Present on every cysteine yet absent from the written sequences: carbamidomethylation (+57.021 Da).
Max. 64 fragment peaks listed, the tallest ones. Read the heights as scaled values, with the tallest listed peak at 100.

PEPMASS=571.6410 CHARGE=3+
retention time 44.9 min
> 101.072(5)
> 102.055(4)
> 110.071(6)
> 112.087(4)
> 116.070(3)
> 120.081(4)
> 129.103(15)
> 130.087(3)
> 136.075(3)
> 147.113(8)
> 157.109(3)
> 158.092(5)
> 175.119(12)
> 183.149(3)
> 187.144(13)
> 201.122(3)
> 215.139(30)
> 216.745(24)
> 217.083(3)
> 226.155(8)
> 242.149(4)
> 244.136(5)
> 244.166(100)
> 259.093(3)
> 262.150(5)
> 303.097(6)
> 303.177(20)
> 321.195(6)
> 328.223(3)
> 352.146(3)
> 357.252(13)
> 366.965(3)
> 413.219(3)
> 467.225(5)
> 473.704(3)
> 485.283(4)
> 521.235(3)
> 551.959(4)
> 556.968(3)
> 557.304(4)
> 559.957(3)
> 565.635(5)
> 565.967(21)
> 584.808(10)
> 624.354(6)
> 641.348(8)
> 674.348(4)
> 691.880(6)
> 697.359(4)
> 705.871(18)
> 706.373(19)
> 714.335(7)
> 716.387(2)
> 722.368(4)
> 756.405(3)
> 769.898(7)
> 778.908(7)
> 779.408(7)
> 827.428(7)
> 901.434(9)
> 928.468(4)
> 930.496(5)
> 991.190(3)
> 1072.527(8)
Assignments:
* 175.12 = y1 +R
* 303.18 = y2 +Q
* 674.35 = y5 +ELE
* 1072.53 = y9
* 722.37 = y12++ +SQR
* 778.91 = y13++ +L
* 485.28 = b4
* 321.20 = b5++ +R
* 584.81 = b10++
* 641.35 = b11++ +L
* 705.87 = b12++ +E
* 769.90 = b13++ +Q
* 157.11 = y1-H2O
* 158.09 = y1-NH3
* 624.35 = b5-NH3
* 697.36 = b12-NH3++
* 565.64 = p-H2O+++
* 565.97 = p-NH3+++
* 101.07 = immonium Q
* 102.06 = immonium E
* 112.09 = immonium R-NH3
* 706.37 = b12++ iso1
* 779.41 = y13++ iso1
Sequence: RLSQRPTAEELEQR
Est. probability: 99%
Modifications: none
Elemental formula: C70H121N25O25
Precursor mass error: +2.7 ppm
Bonds covered: 9 of 13
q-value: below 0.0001
Taxon: Homo sapiens
Measured neutral mass: 1711.901 Da

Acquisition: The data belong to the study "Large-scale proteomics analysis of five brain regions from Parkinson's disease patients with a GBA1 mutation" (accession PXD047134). Sample species: Homo sapiens. Sample conditions: material: brain tissue; clinical group: idiopathic Parkinson's disease. Digestion: trypsin. MS instrument: Q Exactive HF | fragmentation: HCD.